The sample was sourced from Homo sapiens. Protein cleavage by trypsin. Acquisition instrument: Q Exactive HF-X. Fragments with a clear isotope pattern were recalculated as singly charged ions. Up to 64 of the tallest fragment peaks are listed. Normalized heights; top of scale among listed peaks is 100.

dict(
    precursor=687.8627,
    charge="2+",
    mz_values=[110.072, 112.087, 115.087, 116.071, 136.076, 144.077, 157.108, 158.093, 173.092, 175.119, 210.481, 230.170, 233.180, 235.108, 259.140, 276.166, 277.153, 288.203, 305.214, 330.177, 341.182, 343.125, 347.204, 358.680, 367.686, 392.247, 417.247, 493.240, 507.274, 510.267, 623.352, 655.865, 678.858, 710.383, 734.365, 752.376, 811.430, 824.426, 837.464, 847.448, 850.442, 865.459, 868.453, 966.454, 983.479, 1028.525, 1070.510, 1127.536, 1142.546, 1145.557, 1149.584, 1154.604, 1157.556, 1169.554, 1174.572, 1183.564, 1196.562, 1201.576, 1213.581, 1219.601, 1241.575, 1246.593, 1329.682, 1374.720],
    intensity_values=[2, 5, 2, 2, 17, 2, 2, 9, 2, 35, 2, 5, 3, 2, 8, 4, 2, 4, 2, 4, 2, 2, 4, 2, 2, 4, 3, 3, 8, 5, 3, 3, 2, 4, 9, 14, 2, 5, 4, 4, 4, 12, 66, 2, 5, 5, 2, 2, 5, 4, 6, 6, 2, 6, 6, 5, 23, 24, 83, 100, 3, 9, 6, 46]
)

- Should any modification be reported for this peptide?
  Modified: yes (a TMTpro tag on the N-terminus).

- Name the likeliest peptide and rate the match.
  (+304.21)-SDGTSLYATR
Estimated probability: 99%

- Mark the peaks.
  112.087 (R-NH3 immonium) | 136.076 (Y immonium) | 157.108 (y1-H2O) | 158.093 (y1-NH3) | 175.119 (y1) | 259.140 (y2-NH3) | 276.166 (y2) | 305.214 (cleaved tag) | 330.177 (y3-NH3) | 347.204 (y3) | 392.247 (b1) | 493.240 (y4-NH3) | 507.274 (b2) | 510.267 (y4) | 623.352 (y5) | 678.858 (parent-H2O^2) | 710.383 (y6) | 734.365 (b5-H2O) | 752.376 (b5) | 811.430 (y7) | 837.464 (a6) | 847.448 (b6-H2O) | 850.442 (y8-H2O) | 865.459 (b6) | 868.453 (y8) | 966.454 (y9-NH3) | 983.479 (y9) | 1028.525 (b7) | 1374.720 (parent)

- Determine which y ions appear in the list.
  y1, y2, y3, y4, y5, y6, y7, y8 and y9.

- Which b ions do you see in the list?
  b1, b2, b5, b6 and b7.

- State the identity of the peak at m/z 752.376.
  The annotation at m/z 752.376 is b5, which stands for the first 5 residues (SDGTS), charge 1+.

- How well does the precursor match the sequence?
  Theoretical m/z = 687.8629, thus error = -0.2 ppm.